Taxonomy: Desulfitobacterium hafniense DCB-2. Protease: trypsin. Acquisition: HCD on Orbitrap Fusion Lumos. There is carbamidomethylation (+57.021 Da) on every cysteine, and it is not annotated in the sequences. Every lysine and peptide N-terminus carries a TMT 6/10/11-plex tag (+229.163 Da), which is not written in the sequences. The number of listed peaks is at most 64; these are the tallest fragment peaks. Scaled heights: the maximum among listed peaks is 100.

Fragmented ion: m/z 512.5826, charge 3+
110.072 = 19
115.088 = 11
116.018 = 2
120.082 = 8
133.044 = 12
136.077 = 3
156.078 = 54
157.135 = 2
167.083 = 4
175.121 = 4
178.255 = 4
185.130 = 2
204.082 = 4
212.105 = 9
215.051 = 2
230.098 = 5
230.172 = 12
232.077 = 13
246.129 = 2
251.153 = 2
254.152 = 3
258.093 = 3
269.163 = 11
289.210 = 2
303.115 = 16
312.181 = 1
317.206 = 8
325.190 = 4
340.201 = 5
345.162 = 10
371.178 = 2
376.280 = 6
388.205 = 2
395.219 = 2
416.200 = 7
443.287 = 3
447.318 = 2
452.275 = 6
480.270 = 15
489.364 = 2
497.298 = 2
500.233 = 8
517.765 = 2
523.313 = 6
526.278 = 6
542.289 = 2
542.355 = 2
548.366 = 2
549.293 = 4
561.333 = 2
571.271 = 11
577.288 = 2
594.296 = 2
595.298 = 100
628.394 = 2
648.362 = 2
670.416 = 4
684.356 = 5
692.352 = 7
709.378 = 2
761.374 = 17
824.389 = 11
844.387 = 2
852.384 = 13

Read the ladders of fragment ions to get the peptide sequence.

From precursor m/z 512.5826 and charge 3+, the neutral mass comes to 1534.726 Da.

The y ions, taken from the C-terminus, build up from water plus a proton (19.018):
y1 156.078: +137.060 = H
y2 269.163: +113.085 = L/I
y3 340.201: +71.038 = A
y4 500.233: +160.032 = C(+57.02)
y5 571.271: +71.038 = A
y6 684.356: +113.085 = L/I
y7 844.387: +160.031 = C(+57.02)
Last y -> MH+ (whole peptide): 691.35 = an unread stretch

The b ions, taken from the N-terminus, build up from a proton (1.007):
b1 317.206: +316.199 = S with the terminal +229.16
b2 480.270: +163.064 = Y
b3 595.298: +115.028 = D
b4 692.352: +97.054 = P
b5 852.384: +160.032 = C(+57.02)

This spectrum was matched to SYDPCLACAIH, which has a computed mass of 1534.711 Da. The ladders do not distinguish L from I.

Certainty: 99%
Explained peaks: H immonium at 110.07; C(cam) immonium at 133.04; Y immonium at 136.08; y1 at 156.08; int(LA-CO) at 157.14; int(LA) at 185.13; int(AC-CO) at 204.08; int(PC-CO) at 230.10; whole tag at 230.17; int(AC) at 232.08; y2-H2O at 251.15; int(PC) at 258.09; y2 at 269.16; a1 at 289.21; int(ACA) at 303.12; b1 at 317.21; y3 at 340.20; int(CLA) at 345.16; int(PCL) at 371.18; int(LACA) at 416.20; a2 at 452.28; b2 at 480.27; y4 at 500.23; y5 at 571.27; b3-H2O at 577.29; b3 at 595.30; y6 at 684.36; b4 at 692.35; a5 at 824.39; y7 at 844.39; b5 at 852.38